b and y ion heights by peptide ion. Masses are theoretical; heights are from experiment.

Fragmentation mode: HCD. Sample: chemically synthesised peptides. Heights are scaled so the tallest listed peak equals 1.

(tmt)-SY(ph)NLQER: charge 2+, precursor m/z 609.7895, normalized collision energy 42
175.119   1.00 (y1)
304.162   0.18 (y2)
317.202   0.13 (b1)
432.220   0.08 (y3)
545.304   0.07 (y4)
560.232   0.09 (b2)
659.347   0.05 (y5)
674.275   0.66 (b3)
787.359   0.27 (b4)
902.377   0.02 (y6)
915.417   0.14 (b5)

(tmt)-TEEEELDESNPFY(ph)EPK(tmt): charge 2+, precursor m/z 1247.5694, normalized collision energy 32
331.218   0.08 (b1)
376.276   0.13 (y1)
460.260   0.10 (b2)
473.328   1.00 (y2)
589.303   0.11 (b3)
602.371   0.22 (y3)
718.346   0.14 (b4)
845.401   0.09 (y4)
847.388   0.18 (b5)
960.472   0.12 (b6)
992.469   0.02 (y5)
1075.499   0.34 (b7)
1089.522   0.35 (y6)
1203.565   0.07 (y7)
1204.542   0.15 (b8)
1290.597   0.10 (y8)
1291.574   0.12 (b9)
1405.617   0.22 (b10)
1419.640   0.06 (y9)
1534.666   0.04 (y10)
1647.750   0.02 (y11)
1649.738   0.04 (b12)
1892.768   0.03 (b13)

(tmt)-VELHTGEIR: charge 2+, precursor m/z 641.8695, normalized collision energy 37
175.119   0.70 (y1)
288.203   1.00 (y2)
329.239   0.27 (b1)
354.716   0.13 (b4^2)
405.240   0.10 (b5^2)
433.750   0.11 (b6^2)
458.281   0.51 (b2)
474.267   0.10 (y4)
498.272   0.49 (b7^2)
554.814   0.11 (b8^2)
571.365   0.37 (b3)
575.315   0.13 (y5)
708.424   0.26 (b4)
712.374   0.23 (y6)
809.472   0.09 (b5)
825.458   0.31 (y7)
866.493   0.09 (b6)
954.500   0.42 (y8)
995.536   0.48 (b7)
1108.620   0.16 (b8)

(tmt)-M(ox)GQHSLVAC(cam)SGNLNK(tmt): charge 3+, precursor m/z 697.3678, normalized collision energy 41
350.176   0.64 (b4^2)
376.276   0.36 (y1)
377.206   0.02 (b1)
393.692   1.00 (b5^2)
434.227   0.04 (b2)
450.234   0.21 (b6^2)
490.319   0.43 (y2)
499.768   0.09 (b7^2)
535.287   0.03 (b8^2)
562.286   0.40 (b3)
603.403   0.17 (y3)
699.345   0.06 (b4)
717.446   0.08 (y4)
774.467   0.14 (y5)
786.377   0.06 (b5)
861.499   0.16 (y6)
899.461   0.04 (b6)
998.529   0.02 (b7)
1021.530   0.10 (y7)
1092.567   0.12 (y8)
1191.635   0.03 (y9)

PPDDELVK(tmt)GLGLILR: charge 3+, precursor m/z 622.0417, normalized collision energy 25
175.119   0.16 (y1)
195.113   0.03 (b2)
310.140   0.04 (b3)
425.167   0.21 (b4)
549.882   0.22 (y8^2)
554.209   0.06 (b5)
562.313   0.11 (b8^2)
571.393   0.15 (y5)
590.824   0.04 (b9^2)
599.416   0.18 (y9^2)
647.366   0.15 (b10^2)
655.958   0.18 (y10^2)
684.477   0.05 (y6)
720.479   0.41 (y11^2)
732.419   0.07 (b12^2)
741.498   0.17 (y7)
766.362   0.03 (b7)
777.993   0.16 (y12^2)
788.961   0.10 (b13^2)
835.506   0.33 (y13^2)
845.503   0.10 (b14^2)
884.033   1.00 (y14^2)

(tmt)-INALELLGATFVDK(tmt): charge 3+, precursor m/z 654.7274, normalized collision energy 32
343.254   0.02 (b1)
369.223   0.03 (y4^2)
376.276   0.42 (y1)
419.747   0.01 (y5^2)
457.297   0.01 (b2)
491.303   0.78 (y2)
528.334   0.13 (b3)
590.371   0.93 (y3)
641.418   0.15 (b4)
737.440   0.50 (y4)
770.461   1.00 (b5)
838.487   0.29 (y5)
883.545   0.84 (b6)
909.524   0.08 (y6)
966.546   0.31 (y7)
996.629   0.22 (b7)
1053.651   0.14 (b8)
1079.630   0.02 (y8)
1124.688   0.09 (b9)
1225.735   0.03 (b10)

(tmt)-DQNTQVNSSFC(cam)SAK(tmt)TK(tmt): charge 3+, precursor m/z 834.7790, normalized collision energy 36
345.197   0.68 (b1)
376.276   0.54 (y1)
417.794   0.11 (y3^2)
453.313   0.18 (y4^2)
473.256   0.21 (b2)
477.323   0.46 (y2)
496.829   0.18 (y5^2)
576.844   0.25 (y6^2)
587.299   0.39 (b3)
650.378   0.25 (y7^2)
688.346   0.32 (b4)
693.894   0.25 (y8^2)
737.410   0.32 (y9^2)
794.432   0.36 (y10^2)
816.405   1.00 (b5)
843.966   0.32 (y11^2)
905.618   0.18 (y4)
907.995   0.18 (y12^2)
915.473   0.57 (b6)
958.519   0.18 (y13^2)
992.650   0.32 (y5)
1013.507   0.21 (b14^2)
1015.541   0.14 (y14^2)
1029.516   0.32 (b7)
1064.031   0.11 (b15^2)
1079.570   0.18 (y15^2)
1116.548   0.18 (b8)
1152.681   0.39 (y6)
1203.580   0.18 (b9)
1299.750   0.21 (y7)
1350.649   0.11 (b10)
1386.781   0.21 (y8)
1473.814   0.11 (y9)
1587.856   0.18 (y10)
1686.925   0.07 (y11)

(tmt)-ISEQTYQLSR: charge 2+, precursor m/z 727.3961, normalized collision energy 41
175.119   1.00 (y1)
262.151   0.25 (y2)
343.254   0.64 (b1)
375.235   0.21 (y3)
430.286   0.37 (b2)
503.294   0.14 (y4)
559.329   0.72 (b3)
666.357   0.22 (y5)
687.387   0.90 (b4)
767.405   0.17 (y6)
788.435   0.95 (b5)
895.463   0.33 (y7)
951.498   0.28 (b6)
1024.506   0.12 (y8)
1079.557   0.23 (b7)
1111.538   0.58 (y9)
1192.641   0.02 (b8)

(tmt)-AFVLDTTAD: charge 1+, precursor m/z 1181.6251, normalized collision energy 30
301.207   0.25 (b1)
448.276   0.62 (b2)
547.344   0.69 (b3)
660.428   0.38 (b4)
775.455   1.00 (b5)
876.503   0.27 (b6)
977.551   0.25 (b7)
1048.588   0.06 (b8)

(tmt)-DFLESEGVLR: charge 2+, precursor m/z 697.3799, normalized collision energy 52
175.119   0.99 (y1)
288.203   0.11 (y2)
345.197   1.00 (b1)
387.271   0.02 (y3)
444.293   0.20 (y4)
492.266   0.48 (b2)
573.336   0.02 (y5)
605.350   0.24 (b3)
660.367   0.05 (y6)
734.392   0.21 (b4)
789.410   0.01 (y7)
821.424   0.09 (b5)
902.494   0.01 (y8)
950.467   0.04 (b6)
1007.488   0.04 (b7)
1049.563   0.03 (y9)

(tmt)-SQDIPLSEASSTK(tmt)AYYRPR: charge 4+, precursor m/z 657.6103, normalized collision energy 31
175.119   0.03 (y1)
272.172   0.03 (y2)
445.261   0.06 (b2)
510.286   0.12 (y11^3)
553.300   0.06 (y12^3)
560.288   0.91 (b3)
582.311   0.15 (y13^3)
642.375   0.06 (y8^2)
652.356   0.79 (y15^3)
673.372   1.00 (b4)
685.891   0.09 (y9^2)
690.051   0.18 (y16^3)
729.407   0.27 (y10^2)
764.925   0.30 (y11^2)
825.437   0.12 (y6)
829.447   0.21 (y12^2)
872.963   0.67 (y13^2)
883.509   0.09 (b6)
929.505   0.24 (y14^2)
970.541   0.06 (b7)
978.031   0.55 (y15^2)
1099.583   0.03 (b8)

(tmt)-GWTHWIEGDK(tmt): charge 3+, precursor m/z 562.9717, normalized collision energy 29
356.192   0.67 (b4^2)
376.276   0.21 (y1)
395.729   0.01 (y5^2)
449.232   0.77 (b5^2)
473.271   0.04 (b2)
488.769   0.04 (y6^2)
491.303   0.08 (y2)
505.774   0.24 (b6^2)
548.324   0.52 (y3)
570.295   0.21 (b7^2)
574.319   0.24 (b3)
598.806   0.03 (b8^2)
656.320   0.02 (b9^2)
677.367   1.00 (y4)
711.378   0.82 (b4)
790.451   0.64 (y5)
897.457   0.04 (b5)
976.530   0.14 (y6)

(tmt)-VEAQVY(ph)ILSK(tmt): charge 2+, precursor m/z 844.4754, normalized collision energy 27
329.239   1.00 (b1)
376.276   0.71 (y1)
458.281   0.92 (b2)
463.308   0.74 (y2)
529.318   0.63 (b3)
576.392   0.35 (y3)
657.377   0.58 (b4)
689.476   0.25 (y4)
756.445   0.39 (b5)
932.506   0.36 (y5)
999.475   0.17 (b6)
1031.574   0.26 (y6)
1112.559   0.18 (b7)
1159.633   0.07 (y7)
1225.643   0.24 (b8)
1230.670   0.41 (y8)
1359.712   0.26 (y9)